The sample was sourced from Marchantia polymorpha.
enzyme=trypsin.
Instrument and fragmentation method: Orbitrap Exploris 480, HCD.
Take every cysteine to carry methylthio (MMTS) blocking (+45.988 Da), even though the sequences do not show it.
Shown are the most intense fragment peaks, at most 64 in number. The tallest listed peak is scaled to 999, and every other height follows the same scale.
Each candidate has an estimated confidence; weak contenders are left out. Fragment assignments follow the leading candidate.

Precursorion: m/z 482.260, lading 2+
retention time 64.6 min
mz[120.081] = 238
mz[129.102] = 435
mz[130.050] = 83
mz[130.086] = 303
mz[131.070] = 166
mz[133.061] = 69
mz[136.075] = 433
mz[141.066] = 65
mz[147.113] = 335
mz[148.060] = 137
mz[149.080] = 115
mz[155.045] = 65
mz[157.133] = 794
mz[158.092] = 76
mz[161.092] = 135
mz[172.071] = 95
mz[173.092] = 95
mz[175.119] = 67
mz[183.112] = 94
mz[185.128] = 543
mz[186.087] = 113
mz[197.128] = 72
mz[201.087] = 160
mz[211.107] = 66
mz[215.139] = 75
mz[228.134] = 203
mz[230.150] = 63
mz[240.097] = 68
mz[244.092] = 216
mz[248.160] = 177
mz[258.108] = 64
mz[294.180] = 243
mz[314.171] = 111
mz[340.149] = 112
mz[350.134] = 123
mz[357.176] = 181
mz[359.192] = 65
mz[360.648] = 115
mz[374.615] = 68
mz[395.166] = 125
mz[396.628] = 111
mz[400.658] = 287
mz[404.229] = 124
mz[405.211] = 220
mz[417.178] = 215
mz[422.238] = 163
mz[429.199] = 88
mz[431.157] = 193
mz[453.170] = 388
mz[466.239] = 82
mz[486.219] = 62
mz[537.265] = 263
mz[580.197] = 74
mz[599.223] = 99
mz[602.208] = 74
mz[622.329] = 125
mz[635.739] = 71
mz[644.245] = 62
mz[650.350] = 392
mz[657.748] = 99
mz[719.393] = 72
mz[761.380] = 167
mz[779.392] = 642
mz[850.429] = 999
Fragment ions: y1+ +K 147.113, y2+ +F 294.180, y3+ +Q 422.238, y4+ +D 537.265, y5+ +L 650.350, y6+ +E 779.392, y7+ +A 850.429, b2+ +IA 185.128, b3+ +E 314.171, y1-H2O+ 129.102, y1-NH3+ 130.086, y3-H2O+ 404.229, y3-NH3+ 405.211, y6-H2O+ 761.380, a2+ 157.133, internal AE-CO 173.092, internal AE 201.087, internal DQ 244.092, internal LDQ 357.176, internal AELD 429.199, internal ELDQ 486.219, imm F 120.081
Top candidate: IAELDQFK, 99%
PTMs: none; Formula: C44H70N10O14; Calculated mass: 962.5073 Da; Share of listed intensity explained: 57%; Bond coverage: 7 of 7; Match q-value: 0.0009; Cleavage: one end was not made by the enzyme; Residues whose order the peaks leave open: none